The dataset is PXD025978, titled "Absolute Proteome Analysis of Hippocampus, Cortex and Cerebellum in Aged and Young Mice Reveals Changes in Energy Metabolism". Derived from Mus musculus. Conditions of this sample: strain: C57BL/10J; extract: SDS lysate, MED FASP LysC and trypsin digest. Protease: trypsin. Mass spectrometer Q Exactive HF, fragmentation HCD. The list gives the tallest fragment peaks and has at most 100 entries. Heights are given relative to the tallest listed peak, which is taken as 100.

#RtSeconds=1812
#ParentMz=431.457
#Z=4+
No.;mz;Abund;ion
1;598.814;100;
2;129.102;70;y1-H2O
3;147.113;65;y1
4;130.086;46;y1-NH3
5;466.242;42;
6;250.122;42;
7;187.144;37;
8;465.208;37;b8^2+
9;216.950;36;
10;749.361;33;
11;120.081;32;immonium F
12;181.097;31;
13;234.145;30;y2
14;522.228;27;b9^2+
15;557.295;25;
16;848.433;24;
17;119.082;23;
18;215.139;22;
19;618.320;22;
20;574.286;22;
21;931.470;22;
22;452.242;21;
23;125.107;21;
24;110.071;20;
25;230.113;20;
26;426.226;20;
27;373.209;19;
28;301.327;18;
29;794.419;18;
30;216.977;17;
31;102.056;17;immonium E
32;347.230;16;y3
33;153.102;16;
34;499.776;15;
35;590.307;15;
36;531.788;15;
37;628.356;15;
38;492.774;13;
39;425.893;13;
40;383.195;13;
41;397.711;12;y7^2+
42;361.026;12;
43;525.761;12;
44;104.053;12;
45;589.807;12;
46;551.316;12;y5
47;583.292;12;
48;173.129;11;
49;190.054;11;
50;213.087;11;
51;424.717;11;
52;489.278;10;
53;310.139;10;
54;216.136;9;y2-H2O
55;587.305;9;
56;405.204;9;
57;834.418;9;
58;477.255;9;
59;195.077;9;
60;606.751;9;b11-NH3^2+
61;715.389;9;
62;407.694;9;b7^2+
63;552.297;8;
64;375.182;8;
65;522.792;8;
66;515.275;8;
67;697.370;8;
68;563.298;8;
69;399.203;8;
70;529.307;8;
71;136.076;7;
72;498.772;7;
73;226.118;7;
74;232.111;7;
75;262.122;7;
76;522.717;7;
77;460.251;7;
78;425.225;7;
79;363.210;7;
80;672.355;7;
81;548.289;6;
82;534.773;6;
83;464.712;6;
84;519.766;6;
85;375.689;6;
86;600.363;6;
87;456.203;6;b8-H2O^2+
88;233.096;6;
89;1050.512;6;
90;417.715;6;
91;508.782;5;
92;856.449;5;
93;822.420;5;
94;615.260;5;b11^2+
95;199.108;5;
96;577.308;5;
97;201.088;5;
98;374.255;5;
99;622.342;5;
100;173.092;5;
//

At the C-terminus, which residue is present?
The residue is lysine (K).

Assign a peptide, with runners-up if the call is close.
DRREAGEDNEGFLSK 99%

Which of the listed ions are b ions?
b7, b8, b9 and b11.